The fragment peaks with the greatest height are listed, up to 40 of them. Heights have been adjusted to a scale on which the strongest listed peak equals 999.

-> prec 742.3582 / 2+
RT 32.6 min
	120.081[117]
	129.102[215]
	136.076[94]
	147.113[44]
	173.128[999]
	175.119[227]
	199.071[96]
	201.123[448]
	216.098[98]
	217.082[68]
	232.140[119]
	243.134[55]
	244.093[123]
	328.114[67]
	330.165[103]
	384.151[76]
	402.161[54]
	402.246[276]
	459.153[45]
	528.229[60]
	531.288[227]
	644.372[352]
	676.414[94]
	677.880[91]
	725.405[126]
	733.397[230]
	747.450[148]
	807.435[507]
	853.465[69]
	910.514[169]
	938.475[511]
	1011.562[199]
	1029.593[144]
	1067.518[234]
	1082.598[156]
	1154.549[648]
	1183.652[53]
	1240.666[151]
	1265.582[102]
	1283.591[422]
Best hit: SLESEMYLEGLGR [firm, 99%]
Mods: none
Elemental formula: C63H102N16O23S
Theoretical neutral mass: 1482.7024 Da
Protein's organism: Homo sapiens
Measured neutral mass: 1482.702 Da
Order not shown by the fragments: S1-L2, G10-L11
Assigned peaks:
	120.081[117] unassigned
	129.102[215] unassigned
	136.076[94] imm. Y
	147.113[44] unassigned
	173.128[999] a(2)
	175.119[227] y(1)
	199.071[96] int(ES-H2O)
	201.123[448] b(2)
	216.098[98] unassigned
	217.082[68] int(ES)
	232.140[119] y(2)
	243.134[55] int(LE)
	244.093[123] unassigned
	328.114[67] unassigned
	330.165[103] b(3)
	384.151[76] unassigned
	402.161[54] unassigned
	402.246[276] y(4)
	459.153[45] unassigned
	528.229[60] b(5)-H2O
	531.288[227] y(5)
	644.372[352] y(6)
	676.414[94] unassigned
	677.880[91] unassigned
	725.405[126] unassigned
	733.397[230] unassigned
	747.450[148] unassigned
	807.435[507] y(7)
	853.465[69] unassigned
	910.514[169] unassigned
	938.475[511] y(8)
	1011.562[199] unassigned
	1029.593[144] unassigned
	1067.518[234] y(9)
	1082.598[156] unassigned
	1154.549[648] y(10)
	1183.652[53] unassigned
	1240.666[151] unassigned
	1265.582[102] y(11)-H2O
	1283.591[422] y(11)

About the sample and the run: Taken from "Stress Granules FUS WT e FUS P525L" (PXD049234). Derived from Homo sapiens. The sample: material: stress granule immunoprecipitate; genotype: FUS wild type; treatment: anti-GFP pull-down (GFP-G3BP1); stress: sodium arsenite 0.5 mM. The protein sample was treated with trypsin for digestion. Acquired on Orbitrap Exploris 480 with HCD.